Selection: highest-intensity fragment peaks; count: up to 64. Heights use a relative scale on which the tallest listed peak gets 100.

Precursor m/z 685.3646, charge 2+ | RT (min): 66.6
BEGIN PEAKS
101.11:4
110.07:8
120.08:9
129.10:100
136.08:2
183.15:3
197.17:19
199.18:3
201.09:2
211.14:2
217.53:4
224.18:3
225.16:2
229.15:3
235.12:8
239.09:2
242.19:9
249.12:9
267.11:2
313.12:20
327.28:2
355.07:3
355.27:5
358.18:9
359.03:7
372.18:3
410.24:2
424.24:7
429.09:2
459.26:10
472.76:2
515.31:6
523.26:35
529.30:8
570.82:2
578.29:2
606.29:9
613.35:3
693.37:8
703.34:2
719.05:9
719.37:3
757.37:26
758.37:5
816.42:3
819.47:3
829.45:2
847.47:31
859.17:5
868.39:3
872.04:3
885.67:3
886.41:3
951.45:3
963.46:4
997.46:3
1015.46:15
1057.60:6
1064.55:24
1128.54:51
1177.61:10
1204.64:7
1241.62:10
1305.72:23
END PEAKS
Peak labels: [(313.12, "y2 +M[Oxidation]F"), (523.26, "y4 +PL"), (757.37, "y6 +PH"), (886.41, "y7 +E"), (1015.46, "y8 +E"), (1128.54, "y9 +L"), (1241.62, "y10 +I"), (242.19, "b2 +KI"), (355.27, "b3 +L"), (613.35, "b5 +EE"), (847.47, "b7 +PH"), (424.24, "b7^2"), (472.76, "b8^2 +P"), (1057.60, "b9 +L"), (529.30, "b9^2"), (1204.64, "b10 +M[Oxidation]"), (249.12, "y2-CH4SO"), (459.26, "y4-CH4SO"), (693.37, "y6-CH4SO"), (997.46, "y8-H2O"), (224.18, "b2-H2O"), (225.16, "b2-NH3"), (829.45, "b7-H2O"), (101.11, "a1"), (327.28, "a3"), (819.47, "a7"), (183.15, "internal PL-CO"), (211.14, "internal PL"), (235.12, "internal PH"), (358.18, "internal PLM[Oxidation]"), (372.18, "internal LEE"), (110.07, "imm(H)"), (120.08, "imm(F)")]
Assignment: KILEEPHPLM[Oxidation]F
Chance of being right: 99%
PTMs: oxidation on M10
Mass error: +2.5 ppm
Cleavages seen: 9 of 10
Source protein: Regulator of G-protein signaling 10 (RGS10, O43665)
Position in protein: 117-127
Taxon: Homo sapiens
Order taken from the database: P6-H7

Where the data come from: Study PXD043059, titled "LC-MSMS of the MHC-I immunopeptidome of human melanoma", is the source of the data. This sample is of Homo sapiens origin. Sample details: extract: MHC class I immunoprecipitated peptides. Peptides analyzed as is, no protease digest. The data come from orbitrap.